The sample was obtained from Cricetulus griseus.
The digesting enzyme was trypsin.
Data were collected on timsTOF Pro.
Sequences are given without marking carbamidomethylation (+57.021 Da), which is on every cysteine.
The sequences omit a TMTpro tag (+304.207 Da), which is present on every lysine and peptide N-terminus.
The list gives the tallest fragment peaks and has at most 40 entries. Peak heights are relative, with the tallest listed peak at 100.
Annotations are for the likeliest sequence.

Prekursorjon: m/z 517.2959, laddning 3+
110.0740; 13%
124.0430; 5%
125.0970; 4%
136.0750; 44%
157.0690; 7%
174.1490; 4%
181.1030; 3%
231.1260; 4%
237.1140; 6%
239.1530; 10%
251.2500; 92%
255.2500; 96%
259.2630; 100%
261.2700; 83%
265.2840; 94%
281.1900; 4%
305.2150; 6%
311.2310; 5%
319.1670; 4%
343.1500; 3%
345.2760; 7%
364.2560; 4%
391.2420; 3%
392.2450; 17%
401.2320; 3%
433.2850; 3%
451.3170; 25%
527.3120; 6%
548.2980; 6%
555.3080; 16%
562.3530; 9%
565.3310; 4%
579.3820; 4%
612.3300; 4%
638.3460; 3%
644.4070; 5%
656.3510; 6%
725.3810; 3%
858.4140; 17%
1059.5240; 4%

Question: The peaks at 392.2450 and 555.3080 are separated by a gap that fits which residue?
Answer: gap=163.0630; residue=tyrosine (Y); residue mass=163.0633

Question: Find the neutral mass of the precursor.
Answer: By the relation M = (m/z − 1.00728) × 3, M is 1548.866 Da.

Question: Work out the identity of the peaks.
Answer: y1 +K 451.3170, y2 +Q 579.3820, b1 +S 392.2450, b2 +Y 555.3080, b3 +T 656.3510, b5 +SD 858.4140, y2-NH3 562.3530, b3-H2O 638.3460, b4-H2O 725.3810, a2 527.3120, imm. Y 136.0750, whole tag 305.2150

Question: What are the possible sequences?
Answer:
1) SYTSDLQK, secure, 99%

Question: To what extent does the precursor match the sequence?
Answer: The theoretical m/z is 517.2954, which gives an error of +0.9 ppm.

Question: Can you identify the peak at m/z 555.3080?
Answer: m/z 555.3080 = b2; the first 2 residues (SY), charge 1+.

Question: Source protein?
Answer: LIM domain only protein 7 (H671_1g3086, A0A061IHK7), residues 738 to 745 (other genes whose proteins hold it: 4).

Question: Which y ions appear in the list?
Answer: y1 and y2.